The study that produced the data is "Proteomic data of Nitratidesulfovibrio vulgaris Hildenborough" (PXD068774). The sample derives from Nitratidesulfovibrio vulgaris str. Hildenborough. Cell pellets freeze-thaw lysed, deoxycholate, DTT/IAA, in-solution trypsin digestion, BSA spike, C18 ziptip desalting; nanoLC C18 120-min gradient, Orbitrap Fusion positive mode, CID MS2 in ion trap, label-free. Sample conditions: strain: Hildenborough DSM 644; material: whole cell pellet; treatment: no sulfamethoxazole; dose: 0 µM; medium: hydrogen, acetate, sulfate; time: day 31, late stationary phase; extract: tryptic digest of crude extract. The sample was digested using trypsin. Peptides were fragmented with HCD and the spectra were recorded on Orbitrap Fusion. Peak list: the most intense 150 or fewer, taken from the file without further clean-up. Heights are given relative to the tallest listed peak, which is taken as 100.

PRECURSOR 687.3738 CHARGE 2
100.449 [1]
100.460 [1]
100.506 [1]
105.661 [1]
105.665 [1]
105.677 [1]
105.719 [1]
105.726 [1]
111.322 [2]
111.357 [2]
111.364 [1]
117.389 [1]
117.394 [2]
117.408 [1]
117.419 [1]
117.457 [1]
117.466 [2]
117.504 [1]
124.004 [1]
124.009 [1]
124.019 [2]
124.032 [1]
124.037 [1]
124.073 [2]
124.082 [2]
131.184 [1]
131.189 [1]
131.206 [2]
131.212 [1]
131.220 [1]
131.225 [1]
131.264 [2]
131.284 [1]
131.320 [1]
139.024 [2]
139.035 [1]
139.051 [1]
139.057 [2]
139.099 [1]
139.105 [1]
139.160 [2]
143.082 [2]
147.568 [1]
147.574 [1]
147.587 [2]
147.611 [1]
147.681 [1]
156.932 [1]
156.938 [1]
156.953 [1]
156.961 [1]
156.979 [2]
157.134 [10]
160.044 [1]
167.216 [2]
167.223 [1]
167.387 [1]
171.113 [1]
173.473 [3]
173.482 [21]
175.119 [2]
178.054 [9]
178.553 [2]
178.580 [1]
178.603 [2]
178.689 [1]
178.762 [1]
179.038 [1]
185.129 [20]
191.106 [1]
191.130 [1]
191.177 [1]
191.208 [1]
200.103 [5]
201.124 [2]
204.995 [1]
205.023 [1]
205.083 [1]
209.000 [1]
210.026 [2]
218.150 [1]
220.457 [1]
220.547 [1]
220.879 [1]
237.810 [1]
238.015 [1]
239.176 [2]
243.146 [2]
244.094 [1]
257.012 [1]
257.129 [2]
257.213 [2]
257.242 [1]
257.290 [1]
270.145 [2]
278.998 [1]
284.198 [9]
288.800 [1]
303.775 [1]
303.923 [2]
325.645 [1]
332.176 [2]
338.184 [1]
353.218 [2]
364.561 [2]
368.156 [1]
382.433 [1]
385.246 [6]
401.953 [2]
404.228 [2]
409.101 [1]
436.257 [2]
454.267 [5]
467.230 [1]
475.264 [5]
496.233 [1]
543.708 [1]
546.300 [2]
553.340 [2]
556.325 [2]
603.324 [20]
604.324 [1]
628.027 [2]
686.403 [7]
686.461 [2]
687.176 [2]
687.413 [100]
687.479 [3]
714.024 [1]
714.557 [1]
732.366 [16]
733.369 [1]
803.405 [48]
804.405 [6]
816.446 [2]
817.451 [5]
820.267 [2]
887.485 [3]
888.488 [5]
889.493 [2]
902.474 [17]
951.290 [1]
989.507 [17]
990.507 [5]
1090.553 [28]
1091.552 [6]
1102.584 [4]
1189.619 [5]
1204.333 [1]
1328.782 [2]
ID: ALVTSVAEGAATAGR [99%]
Mods: none | Explained intensity: 43% | Bond coverage: 11 of 14 | Protein: Endonuclease MutS2 (mutS2, Q72B48) | Location: 103-117 | Measured neutral mass: 1372.733 Da
Assigned peaks:
internal-AA	143.082
a2	157.134
internal-VA	171.113
y1	175.119
b2	185.129
internal-GAA	200.103
internal-VT	201.124
b3	284.198
b4	385.246
y4	404.228
b5-18	454.267
y5	475.264
y6	546.300
b6-18	553.340
y7	603.324
y7 M+1	604.324
y8	732.366
y8 M+1	733.369
y9	803.405
y9 M+1	804.405
y10	902.474
y11	989.507
y11 M+1	990.507
y12	1090.553
y12 M+1	1091.552
y13	1189.619